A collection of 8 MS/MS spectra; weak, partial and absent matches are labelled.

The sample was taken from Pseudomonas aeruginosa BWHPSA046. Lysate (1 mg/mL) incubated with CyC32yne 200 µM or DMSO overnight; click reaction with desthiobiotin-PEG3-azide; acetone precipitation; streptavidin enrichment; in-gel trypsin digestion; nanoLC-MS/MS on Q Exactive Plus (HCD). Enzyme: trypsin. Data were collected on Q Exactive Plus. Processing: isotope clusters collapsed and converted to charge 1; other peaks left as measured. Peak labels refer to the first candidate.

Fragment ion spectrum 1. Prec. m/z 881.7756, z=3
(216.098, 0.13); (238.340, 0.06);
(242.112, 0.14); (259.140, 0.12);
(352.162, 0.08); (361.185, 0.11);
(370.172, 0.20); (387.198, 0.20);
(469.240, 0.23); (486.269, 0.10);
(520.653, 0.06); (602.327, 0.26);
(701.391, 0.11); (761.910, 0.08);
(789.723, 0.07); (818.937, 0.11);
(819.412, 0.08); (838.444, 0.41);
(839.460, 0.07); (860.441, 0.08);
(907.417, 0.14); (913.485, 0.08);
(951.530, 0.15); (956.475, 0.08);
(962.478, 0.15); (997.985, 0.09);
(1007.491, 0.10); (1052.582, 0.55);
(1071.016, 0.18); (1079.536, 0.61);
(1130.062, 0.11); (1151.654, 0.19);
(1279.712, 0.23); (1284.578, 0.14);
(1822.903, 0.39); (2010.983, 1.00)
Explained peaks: internal SQ (216.098) | b(2)-NH3 (242.112) | b(2) (259.140) | y(3) (361.185) | b(3)-NH3 (370.172) | b(3) (387.198) | b(4)-NH3 (469.240) | b(4) (486.269) | y(5) (602.327) | y(6) (701.391) | y(15)^2 (818.937) | y(7) (838.444) | y(8) (951.530) | y(18)^2 (962.478) | b(9) (1007.491) | y(9) (1052.582) | y(20)-NH3^2 (1071.016) | y(20)^2 (1079.536) | y(10) (1151.654) | y(12) (1279.712) | y(17) (1822.903) | y(19) (2010.983)
Call: [Carbamyl]-KSQVFSTADDNQGAVTIHVLQGER, about even, 55%; or K[Carbamyl]SQVFSTADDNQGAVTIHVLQGER, less likely, 35%
Measured neutral mass: 2642.305 Da

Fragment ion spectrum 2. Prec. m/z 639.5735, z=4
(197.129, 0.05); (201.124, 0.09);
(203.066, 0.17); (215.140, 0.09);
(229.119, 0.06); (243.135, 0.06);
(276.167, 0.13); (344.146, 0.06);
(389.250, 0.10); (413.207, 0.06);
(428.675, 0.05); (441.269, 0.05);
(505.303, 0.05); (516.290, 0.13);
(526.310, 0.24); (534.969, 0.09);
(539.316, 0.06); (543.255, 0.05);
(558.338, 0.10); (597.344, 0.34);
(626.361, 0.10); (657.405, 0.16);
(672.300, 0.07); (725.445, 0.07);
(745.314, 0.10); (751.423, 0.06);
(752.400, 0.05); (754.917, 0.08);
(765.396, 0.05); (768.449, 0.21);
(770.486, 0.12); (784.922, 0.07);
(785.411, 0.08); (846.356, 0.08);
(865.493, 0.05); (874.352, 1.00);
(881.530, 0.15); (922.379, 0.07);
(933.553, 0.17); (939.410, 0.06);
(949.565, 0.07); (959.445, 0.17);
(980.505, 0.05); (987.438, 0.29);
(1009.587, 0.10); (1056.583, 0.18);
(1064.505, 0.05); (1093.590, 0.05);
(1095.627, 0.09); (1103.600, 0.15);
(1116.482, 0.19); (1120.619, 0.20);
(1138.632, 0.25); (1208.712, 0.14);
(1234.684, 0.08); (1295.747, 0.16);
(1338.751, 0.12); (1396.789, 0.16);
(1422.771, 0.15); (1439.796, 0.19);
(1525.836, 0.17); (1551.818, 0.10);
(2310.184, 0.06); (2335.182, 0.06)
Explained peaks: internal IT-H2O (197.129) | internal SL (201.124) | b(2) (203.066) | internal IT (215.140) | internal EI (243.135) | y(2) (276.167) | y(3) (389.250) | b(7)-H2O^2 (428.675) | y(7)^2 (441.269) | y(8)^2 (505.303) | y(4) (526.310) | internal EERQ (543.255) | y(5) (597.344) | y(10)^2 (626.361) | b(6) (745.314) | y(6)-NH3 (751.423) | y(6) (768.449) | y(13)^2 (784.922) | a(7) (846.356) | b(7) (874.352) | y(7) (881.530) | a(8) (959.445) | b(8) (987.438) | y(8) (1009.587) | b(9) (1116.482) | y(9)-H2O (1120.619) | y(9) (1138.632) | y(10)-NH3 (1234.684) | y(11) (1338.751) | y(12)-NH3 (1422.771) | y(12) (1439.796) | y(13)-NH3 (1551.818) | y(19)-H2O (2335.182)
Call: SDEERQEIETSLEQLK[Carbamyl]AHITR, highly likely, 90%
Measured neutral mass: 2554.265 Da
Order taken from the database: S1-D2, E3-Q6, T20-R21

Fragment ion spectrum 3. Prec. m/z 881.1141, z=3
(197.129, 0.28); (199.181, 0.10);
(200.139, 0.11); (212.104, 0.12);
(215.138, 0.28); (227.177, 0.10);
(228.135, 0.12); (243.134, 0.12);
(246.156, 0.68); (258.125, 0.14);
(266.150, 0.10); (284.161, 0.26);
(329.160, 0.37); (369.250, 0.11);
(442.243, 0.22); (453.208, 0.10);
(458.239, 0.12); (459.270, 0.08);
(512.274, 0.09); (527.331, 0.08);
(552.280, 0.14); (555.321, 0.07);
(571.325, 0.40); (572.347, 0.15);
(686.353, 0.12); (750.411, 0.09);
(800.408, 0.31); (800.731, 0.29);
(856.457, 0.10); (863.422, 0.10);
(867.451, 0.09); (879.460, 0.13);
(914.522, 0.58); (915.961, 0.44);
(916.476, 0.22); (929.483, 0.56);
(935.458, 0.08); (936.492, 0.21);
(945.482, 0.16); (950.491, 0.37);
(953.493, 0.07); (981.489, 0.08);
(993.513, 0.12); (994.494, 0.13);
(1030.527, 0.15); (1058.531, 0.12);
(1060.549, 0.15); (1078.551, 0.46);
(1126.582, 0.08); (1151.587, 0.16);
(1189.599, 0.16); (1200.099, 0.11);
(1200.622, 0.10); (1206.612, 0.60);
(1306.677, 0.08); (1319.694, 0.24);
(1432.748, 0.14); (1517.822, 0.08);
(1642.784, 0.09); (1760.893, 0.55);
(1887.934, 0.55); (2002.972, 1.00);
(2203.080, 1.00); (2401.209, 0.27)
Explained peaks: a(2) (215.138) | b(2) (243.134) | y(2) (246.156) | internal PVS-H2O (266.150) | internal PVS (284.161) | y(4) (458.239) | internal PVSID (512.274) | y(5) (571.325) | y(6) (686.353) | y(13)-NH3^2 (750.411) | y(22)^3 (800.408) | y(15)^2 (867.451) | y(16)^2 (915.961) | y(17)-H2O^2 (935.458) | y(8) (936.492) | y(19)^2 (1058.531) | y(21)^2 (1151.587) | b(22)-H2O^2 (1189.599) | y(22)^2 (1200.099) | y(11) (1306.677) | y(17) (1887.934) | y(18) (2002.972) | y(20) (2203.080)
Call: EIPVSIDGPC[Carbamidomethyl]GPLE[Carbamidomethyl]ALHLDLPDAR, about even, 45%; or EIPVSIDGPC[Carbamidomethyl]GPLEALH[Carbamidomethyl]LDLPDAR, less likely, 15%; or EIPVSIDGPC[Carbamidomethyl]GPLEALHLD[Carbamidomethyl]LPDAR, less likely, 5%
Measured neutral mass: 2640.320 Da

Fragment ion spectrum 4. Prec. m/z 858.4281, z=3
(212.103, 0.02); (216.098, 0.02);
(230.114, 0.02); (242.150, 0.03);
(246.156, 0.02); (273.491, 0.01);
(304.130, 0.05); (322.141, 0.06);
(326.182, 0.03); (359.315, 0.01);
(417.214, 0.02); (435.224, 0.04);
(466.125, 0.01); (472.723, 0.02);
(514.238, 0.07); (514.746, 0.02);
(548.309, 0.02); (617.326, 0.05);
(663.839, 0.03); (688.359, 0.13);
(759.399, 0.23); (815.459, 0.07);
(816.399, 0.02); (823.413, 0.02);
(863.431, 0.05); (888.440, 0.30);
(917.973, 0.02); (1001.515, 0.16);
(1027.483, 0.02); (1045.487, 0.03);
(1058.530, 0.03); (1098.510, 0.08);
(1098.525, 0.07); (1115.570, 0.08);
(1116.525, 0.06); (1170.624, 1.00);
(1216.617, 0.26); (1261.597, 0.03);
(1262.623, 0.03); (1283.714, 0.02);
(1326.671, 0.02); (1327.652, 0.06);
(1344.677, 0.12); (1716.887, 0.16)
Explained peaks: internal QT-H2O (212.103) | b(2) (216.098) | internal QT (230.114) | internal LQ (242.150) | y(2) (246.156) | b(3)-H2O (326.182) | b(9)^2 (472.723) | b(10)-H2O^2 (514.238) | y(5) (617.326) | y(12)-H2O^2 (663.839) | y(6) (688.359) | y(7) (759.399) | y(8) (888.440) | y(9) (1001.515) | b(10)-H2O (1027.483) | b(10) (1045.487) | y(19)^2 (1058.530) | b(11)-H2O (1098.510) | y(10)-NH3 (1098.525) | y(10) (1115.570) | b(11) (1116.525) | y(11) (1216.617) | y(12)-H2O (1326.671) | y(12)-NH3 (1327.652) | y(12) (1344.677)
Call: [Carbamyl]-ATKGGDIEETALQTNLEAAEEIAR, about even, 45%; or ATK[Carbamyl]GGDIEETALQTNLEAAEEIAR, about even, 40%
Measured neutral mass: 2572.262 Da

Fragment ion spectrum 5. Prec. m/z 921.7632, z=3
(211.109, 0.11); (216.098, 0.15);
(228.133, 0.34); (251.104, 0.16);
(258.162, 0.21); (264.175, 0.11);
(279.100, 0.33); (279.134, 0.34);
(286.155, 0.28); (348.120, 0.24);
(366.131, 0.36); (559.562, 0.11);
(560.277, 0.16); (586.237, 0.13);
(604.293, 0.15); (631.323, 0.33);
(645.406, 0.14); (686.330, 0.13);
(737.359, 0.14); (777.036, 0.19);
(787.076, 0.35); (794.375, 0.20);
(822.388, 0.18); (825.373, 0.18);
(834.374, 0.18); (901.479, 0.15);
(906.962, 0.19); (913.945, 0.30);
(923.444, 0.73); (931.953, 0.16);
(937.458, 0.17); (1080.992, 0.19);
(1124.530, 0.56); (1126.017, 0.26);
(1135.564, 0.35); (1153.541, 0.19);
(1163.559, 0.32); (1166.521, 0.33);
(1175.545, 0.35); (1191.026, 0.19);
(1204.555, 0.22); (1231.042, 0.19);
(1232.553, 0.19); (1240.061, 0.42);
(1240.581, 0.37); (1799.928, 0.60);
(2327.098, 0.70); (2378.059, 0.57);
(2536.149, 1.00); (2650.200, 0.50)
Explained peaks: b(2)-NH3 (211.109) | b(2) (228.133) | y(5) (560.277) | b(12)-NH3^2 (604.293) | y(21)^2 (1204.555) | y(22)-H2O^2 (1231.042) | y(22)^2 (1240.061) | y(23) (2536.149) | y(24) (2650.200)
Call: INGAVGNYNAHLSAYPEVDW[Dioxidation]EANAR, less likely, 30%
Measured neutral mass: 2762.268 Da

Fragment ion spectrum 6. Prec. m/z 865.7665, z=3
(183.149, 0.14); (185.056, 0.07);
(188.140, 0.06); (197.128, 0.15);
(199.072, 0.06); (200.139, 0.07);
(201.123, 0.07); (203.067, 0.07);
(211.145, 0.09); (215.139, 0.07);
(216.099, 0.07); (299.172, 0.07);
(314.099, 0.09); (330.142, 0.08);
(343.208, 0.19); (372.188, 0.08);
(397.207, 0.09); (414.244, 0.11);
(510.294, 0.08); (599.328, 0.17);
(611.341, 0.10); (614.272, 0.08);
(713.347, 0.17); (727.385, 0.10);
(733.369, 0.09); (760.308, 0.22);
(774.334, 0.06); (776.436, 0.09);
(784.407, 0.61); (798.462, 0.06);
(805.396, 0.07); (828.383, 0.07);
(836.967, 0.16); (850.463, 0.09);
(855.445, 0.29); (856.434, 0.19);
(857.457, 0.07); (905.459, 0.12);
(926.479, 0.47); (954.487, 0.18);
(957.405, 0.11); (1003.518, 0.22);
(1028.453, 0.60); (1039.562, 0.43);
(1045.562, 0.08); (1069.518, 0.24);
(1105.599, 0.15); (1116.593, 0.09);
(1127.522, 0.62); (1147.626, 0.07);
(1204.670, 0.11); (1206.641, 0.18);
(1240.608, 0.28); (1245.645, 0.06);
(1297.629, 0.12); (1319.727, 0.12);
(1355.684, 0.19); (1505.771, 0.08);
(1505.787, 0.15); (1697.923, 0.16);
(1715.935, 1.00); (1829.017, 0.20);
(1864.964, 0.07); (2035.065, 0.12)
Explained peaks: b(2) (299.172) | y(3) (343.208) | y(4) (414.244) | y(6) (599.328) | b(5) (614.272) | b(6) (713.347) | y(7) (727.385) | y(8) (784.407) | y(9) (855.445) | y(10) (926.479) | b(9) (1028.453) | y(11) (1039.562) | b(10) (1127.522) | b(11) (1240.608) | b(12) (1297.629) | y(14) (1355.684)
Call: [Carbamidomethyl]-LQADEVDEAVLGC[Carbamidomethyl]VLAAGQGQAPAR, more likely than not, 65%
Measured neutral mass: 2594.278 Da

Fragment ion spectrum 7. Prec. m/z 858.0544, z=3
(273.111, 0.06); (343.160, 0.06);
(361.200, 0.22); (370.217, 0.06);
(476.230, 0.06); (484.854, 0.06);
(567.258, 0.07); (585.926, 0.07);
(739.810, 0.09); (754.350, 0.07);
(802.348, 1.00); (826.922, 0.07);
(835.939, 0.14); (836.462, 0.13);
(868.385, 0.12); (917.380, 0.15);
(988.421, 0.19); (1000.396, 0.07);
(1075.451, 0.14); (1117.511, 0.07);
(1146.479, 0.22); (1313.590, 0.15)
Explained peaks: y(2) (361.200) | y(3) (476.230) | b(7) (754.350) | y(6) (802.348) | b(9) (868.385) | y(7) (917.380) | y(8) (988.421) | y(9) (1075.451) | y(10) (1146.479) | b(13) (1313.590)
Call: [Carbamyl]-SHTVSAQGGITC[Carbamidomethyl]AIASADPNDDWR, less likely, 30%
Measured neutral mass: 2571.141 Da

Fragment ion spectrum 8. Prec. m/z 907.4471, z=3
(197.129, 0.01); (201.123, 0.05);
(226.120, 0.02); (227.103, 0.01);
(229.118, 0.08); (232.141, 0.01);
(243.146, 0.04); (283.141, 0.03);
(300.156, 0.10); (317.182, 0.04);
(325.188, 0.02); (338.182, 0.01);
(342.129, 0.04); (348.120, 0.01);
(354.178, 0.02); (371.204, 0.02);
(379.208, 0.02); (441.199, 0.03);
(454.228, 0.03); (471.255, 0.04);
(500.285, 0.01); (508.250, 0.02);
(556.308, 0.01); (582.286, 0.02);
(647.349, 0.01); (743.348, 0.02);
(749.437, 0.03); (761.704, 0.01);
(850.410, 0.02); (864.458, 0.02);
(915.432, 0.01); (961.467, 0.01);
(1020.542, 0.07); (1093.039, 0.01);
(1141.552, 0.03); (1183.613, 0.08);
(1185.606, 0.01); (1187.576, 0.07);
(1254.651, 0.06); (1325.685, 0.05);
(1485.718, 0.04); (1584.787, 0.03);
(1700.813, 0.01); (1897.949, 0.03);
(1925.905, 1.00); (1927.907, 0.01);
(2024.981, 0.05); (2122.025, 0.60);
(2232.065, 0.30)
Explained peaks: internal PV (197.129) | a(2) (201.123) | internal QP (226.120) | internal PE (227.103) | b(2) (229.118) | y(2) (232.141) | internal AK[Carbamyl] (243.146) | b(3) (300.156) | internal QPV (325.188) | internal PED (342.129) | internal AK[Carbamyl]Q (371.204) | y(3) (379.208) | internal VPED (441.199) | b(4)-NH3 (454.228) | b(4) (471.255) | y(4) (508.250) | b(5)-NH3 (582.286) | y(6) (749.437) | y(15)^2 (850.410) | y(7) (864.458) | y(9) (1020.542) | y(10) (1183.613) | y(11) (1254.651) | y(12) (1325.685) | y(13) (1485.718) | y(14) (1584.787) | b(15) (1700.813) | y(17) (1925.905) | y(18) (2024.981) | y(19) (2122.025) | y(20)-H2O (2232.065)
Call: DLAK[Carbamyl]QPVPEDVC[Carbamidomethyl]AAYGVDKLEFGR, highly likely, 90%
Measured neutral mass: 2719.319 Da
Order taken from the database: D1-L2, P8-E9, G16-V17, K19-L20, G23-R24